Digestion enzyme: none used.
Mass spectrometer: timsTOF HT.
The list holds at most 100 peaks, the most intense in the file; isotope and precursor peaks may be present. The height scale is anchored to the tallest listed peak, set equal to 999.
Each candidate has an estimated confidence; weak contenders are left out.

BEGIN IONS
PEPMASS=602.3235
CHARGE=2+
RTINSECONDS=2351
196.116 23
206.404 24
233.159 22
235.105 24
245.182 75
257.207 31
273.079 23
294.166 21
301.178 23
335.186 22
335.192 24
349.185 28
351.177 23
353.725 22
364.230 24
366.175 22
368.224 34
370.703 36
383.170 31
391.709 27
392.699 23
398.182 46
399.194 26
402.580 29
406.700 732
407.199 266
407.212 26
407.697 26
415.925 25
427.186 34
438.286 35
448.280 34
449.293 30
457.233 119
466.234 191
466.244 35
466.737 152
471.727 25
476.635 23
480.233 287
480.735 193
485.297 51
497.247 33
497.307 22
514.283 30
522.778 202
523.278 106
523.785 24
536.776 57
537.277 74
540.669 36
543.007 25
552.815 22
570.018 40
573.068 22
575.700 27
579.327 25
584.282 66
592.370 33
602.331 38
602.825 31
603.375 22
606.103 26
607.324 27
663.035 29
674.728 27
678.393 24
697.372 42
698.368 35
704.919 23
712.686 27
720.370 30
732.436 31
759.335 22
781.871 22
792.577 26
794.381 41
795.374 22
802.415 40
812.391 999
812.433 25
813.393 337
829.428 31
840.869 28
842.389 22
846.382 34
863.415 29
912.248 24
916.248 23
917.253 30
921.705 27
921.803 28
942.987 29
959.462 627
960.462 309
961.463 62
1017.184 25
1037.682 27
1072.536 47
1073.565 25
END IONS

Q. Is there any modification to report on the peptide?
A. No modifications to list.

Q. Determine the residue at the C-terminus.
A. Leucine or isoleucine [L/I].

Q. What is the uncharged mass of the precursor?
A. 1202.632 Da. Working: subtract the proton mass 1.00728 from the m/z, then multiply by 2.

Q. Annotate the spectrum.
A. 497.25: b_4 | 584.28: b_5 +S | 349.19: b_6(2+) +L | 812.39: b_7 +D | 406.70: b_7(2+) | 959.46: b_8 +F | 480.23: b_8(2+) | 1072.54: b_9 +L | 536.78: b_9(2+) | 351.18: b_3-NH3 | 794.38: b_7-H2O | 398.18: b_7-NH3(2+) | 407.20: b_7(2+) 13C | 480.74: b_8(2+) 13C | 537.28: b_9(2+) 13C | 813.39: b_7 13C | 960.46: b_8 13C | 961.46: b_8 13C2

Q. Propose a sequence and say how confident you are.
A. PNRESLDFLL, probable, 95%

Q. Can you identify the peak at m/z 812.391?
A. m/z 812.391 is due to b_7, that is, the first 7 residues (PNRESLD), charge 1+.

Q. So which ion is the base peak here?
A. m/z 812.391 is assigned as b_7, that is, the first 7 residues (PNRESLD), charge 1+.

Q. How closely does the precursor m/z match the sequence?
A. m/z calculated: 602.3220. Resulting error: +2.4 ppm.